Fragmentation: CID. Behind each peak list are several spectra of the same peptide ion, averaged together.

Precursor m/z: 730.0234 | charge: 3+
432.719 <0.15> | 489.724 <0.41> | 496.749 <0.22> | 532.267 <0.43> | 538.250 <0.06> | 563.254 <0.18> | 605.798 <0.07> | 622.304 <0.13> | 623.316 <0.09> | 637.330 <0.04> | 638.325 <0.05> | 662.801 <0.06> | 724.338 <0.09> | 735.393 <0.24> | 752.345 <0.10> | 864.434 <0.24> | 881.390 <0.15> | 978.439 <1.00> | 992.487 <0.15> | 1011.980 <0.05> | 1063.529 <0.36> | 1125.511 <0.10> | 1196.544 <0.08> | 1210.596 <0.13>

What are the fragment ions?
mz,ion
538.250,y4
637.330,y5 +V
752.345,y6 +D
881.390,y7 +E
978.439,y8 +P
489.724,y8^2
1125.511,y9 +F
563.254,y9^2
1196.544,y10 +A
662.801,y11^2 +Q
622.304,b5
735.393,b6 +L
864.434,b7 +E
432.719,b7^2
992.487,b8 +Q
496.749,b8^2
1063.529,b9 +A
532.267,b9^2
1210.596,b10 +F
605.798,b10^2
724.338,parent-NH3^3
623.316,b5 isotope

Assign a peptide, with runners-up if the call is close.
HLLEELEQAFPEDVEAYR, 99%

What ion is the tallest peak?
Assignment for m/z 978.439: y8, i.e. the last 8 residues (PEDVEAYR), charge 1+.

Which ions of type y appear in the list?
y4, y5, y6, y7, y8, y9, y10 and y11.

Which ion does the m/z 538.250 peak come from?
The signal at m/z 538.250 corresponds to y4, namely the last 4 residues (EAYR), charge 1+.

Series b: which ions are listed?
b5, b6, b7, b8, b9 and b10.